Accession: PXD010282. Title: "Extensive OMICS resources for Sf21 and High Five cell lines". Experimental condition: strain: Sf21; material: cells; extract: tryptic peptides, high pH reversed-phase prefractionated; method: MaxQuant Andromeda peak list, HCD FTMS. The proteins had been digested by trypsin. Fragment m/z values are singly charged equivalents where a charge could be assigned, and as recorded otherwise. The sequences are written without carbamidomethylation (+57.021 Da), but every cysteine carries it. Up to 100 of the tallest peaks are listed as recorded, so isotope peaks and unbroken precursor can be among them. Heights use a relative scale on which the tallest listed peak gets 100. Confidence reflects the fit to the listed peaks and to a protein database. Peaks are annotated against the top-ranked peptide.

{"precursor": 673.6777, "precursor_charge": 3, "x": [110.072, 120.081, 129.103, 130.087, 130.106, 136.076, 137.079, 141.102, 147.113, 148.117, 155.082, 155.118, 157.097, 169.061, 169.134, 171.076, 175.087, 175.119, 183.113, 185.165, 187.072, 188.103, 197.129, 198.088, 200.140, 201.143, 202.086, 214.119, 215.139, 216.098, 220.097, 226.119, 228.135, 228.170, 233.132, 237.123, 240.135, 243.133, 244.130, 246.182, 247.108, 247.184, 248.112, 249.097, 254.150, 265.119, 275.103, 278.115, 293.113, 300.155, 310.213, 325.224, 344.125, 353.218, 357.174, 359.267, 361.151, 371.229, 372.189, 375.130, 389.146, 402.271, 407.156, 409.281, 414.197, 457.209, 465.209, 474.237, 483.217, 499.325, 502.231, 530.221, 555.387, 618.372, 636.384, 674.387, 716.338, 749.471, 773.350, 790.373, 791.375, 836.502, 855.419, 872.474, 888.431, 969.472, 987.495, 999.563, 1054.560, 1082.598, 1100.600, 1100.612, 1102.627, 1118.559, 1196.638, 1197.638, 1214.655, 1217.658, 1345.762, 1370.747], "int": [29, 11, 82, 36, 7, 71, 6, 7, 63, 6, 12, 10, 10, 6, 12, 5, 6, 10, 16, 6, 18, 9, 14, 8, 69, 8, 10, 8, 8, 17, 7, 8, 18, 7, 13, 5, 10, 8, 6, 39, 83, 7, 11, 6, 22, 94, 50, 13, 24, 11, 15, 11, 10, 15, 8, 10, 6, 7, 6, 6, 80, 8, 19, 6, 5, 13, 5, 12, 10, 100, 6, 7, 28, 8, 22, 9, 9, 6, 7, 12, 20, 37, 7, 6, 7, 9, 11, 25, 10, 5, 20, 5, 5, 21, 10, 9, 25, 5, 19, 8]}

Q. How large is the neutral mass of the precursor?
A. 2018.011 Da. Working: subtract the proton mass 1.00728 from the m/z, then multiply by 3.

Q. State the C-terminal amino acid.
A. Lysine, i.e. K.

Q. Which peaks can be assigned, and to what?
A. 147.113 -> y1 | 246.182 -> y2 | 402.271 -> y4 | 499.325 -> y5 | 636.384 -> y6 | 749.471 -> y7 | 836.502 -> y8 | 999.563 -> y9 | 1100.612 -> y10 | 1214.655 -> y11 | 1370.747 -> y13 | 293.113 -> b2 | 407.156 -> b3 | 129.103 -> y1-H2O | 130.087 -> y1-NH3 | 228.170 -> y2-H2O | 1082.598 -> y10-H2O | 1196.638 -> y11-H2O | 275.103 -> b2-H2O | 389.146 -> b3-H2O | 502.231 -> b4-H2O | 265.119 -> a2 | 155.082 -> int. PG | 157.097 -> int. GV | 169.061 -> int. EG-H2O | 187.072 -> int. EG | 188.103 -> int. NT-CO | 198.088 -> int. NT-H2O | 200.140 -> int. NI-CO | 214.119 -> int. VN | 215.139 -> int. IE-CO | 216.098 -> int. NT | 228.135 -> int. NI | 243.133 -> int. IE | 254.150 -> int. PGV | 278.115 -> int. YN | 300.155 -> int. IEG | 353.218 -> int. PGVV | 372.189 -> int. GVNT | 414.197 -> int. NIEG | 110.072 -> H immonium | 136.076 -> Y immonium | 130.106 -> y1-H2O iso1 | 137.079 -> Y immonium iso1 | 148.117 -> y1 iso1 | 201.143 -> int. NI-CO iso1 | 247.184 -> y2 iso1 | 1197.638 -> y11-H2O iso1

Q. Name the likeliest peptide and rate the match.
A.
1. EYNIEGVNTYSLHPGVVK 99%

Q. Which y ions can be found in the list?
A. y1, y2, y4, y5, y6, y7, y8, y9, y10, y11 and y13.

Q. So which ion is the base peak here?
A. m/z 499.325 is y5: the last 5 residues (PGVVK), charge 1+.

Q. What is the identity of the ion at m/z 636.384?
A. m/z 636.384 corresponds to y6, i.e. the last 6 residues (HPGVVK), charge 1+.